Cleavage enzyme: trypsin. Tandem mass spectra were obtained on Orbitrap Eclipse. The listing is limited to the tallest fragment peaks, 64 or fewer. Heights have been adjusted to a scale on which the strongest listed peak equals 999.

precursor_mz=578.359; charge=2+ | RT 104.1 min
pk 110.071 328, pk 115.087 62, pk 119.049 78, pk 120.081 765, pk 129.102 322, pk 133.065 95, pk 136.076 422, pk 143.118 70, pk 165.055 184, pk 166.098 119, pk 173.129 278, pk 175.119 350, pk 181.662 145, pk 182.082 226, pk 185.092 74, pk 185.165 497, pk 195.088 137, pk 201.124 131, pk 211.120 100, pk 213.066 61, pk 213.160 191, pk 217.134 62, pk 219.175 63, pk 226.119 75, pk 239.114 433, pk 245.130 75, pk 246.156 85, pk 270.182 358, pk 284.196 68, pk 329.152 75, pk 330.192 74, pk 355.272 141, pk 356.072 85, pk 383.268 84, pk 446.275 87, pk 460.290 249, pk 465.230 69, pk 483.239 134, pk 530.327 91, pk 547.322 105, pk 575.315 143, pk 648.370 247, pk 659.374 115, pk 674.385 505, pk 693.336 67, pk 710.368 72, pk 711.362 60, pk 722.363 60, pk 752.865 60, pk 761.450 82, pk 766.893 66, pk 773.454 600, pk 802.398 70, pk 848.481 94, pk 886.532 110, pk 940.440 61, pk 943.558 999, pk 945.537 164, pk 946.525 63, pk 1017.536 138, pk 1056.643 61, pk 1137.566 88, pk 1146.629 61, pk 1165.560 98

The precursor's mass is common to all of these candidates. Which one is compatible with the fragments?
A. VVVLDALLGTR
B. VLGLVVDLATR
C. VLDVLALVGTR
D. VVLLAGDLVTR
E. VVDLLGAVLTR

B, namely VLGLVVDLATR. Count of matched b and y ions: 3 for A, 11 for B, 4 for C, 2 for D and 2 for E.

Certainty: high
Peaks accounted for:
m/z 943.558: y9
m/z 773.454: y7
m/z 674.385: y6
m/z 185.165: a2
m/z 270.182: b3
m/z 175.119: y1
m/z 460.290: y4
m/z 213.160: b2
m/z 575.315: y5
m/z 355.272: a4
m/z 886.532: y8
m/z 383.268: b4
m/z 284.196: internal-LGL
m/z 1056.643: y10